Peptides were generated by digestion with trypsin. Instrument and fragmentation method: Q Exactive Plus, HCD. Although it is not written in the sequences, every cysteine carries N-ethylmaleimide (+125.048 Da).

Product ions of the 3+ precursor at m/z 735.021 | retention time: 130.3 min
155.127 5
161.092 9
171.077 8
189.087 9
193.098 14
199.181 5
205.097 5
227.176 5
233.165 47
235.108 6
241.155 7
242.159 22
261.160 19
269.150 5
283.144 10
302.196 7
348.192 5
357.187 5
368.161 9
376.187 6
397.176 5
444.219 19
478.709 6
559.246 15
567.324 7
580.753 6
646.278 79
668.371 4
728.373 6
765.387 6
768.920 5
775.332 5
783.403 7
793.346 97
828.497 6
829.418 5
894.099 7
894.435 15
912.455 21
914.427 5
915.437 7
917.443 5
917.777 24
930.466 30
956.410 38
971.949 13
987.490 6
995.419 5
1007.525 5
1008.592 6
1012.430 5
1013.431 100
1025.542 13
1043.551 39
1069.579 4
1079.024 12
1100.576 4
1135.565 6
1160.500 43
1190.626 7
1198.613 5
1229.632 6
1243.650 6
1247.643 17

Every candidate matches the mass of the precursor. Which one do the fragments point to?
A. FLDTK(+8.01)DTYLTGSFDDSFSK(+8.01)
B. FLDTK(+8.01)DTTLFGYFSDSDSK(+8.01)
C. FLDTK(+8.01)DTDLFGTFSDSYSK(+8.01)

B, i.e. FLDTK(+8.01)DTTLFGYFSDSDSK(+8.01).

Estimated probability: 99%
Peak labels:
* 1013.431 = y9
* 793.346 = y7
* 646.278 = y6
* 233.165 = a2
* 1160.500 = y10
* 1043.551 = b9
* 956.410 = y8
* 930.466 = b8
* 242.159 = y2
* 912.455 = b8-H2O
* 444.219 = y4
* 261.160 = b2
* 1247.643 = b11
* 559.246 = y5
* 1025.542 = b9-H2O
* 971.949 = y17^2
* 368.161 = internal-FGY
* 1190.626 = b10
* 478.709 = y8^2
* 580.753 = y10^2
* 235.108 = internal-FS
* 728.373 = b6
* 376.187 = b3
* 1229.632 = b11-H2O
* 155.127 = y1
* 775.332 = y7-H2O
* 829.418 = b7
* 357.187 = y3
* 397.176 = y7^2
* 348.192 = a3
* 995.419 = y9-H2O
* 205.097 = internal-FG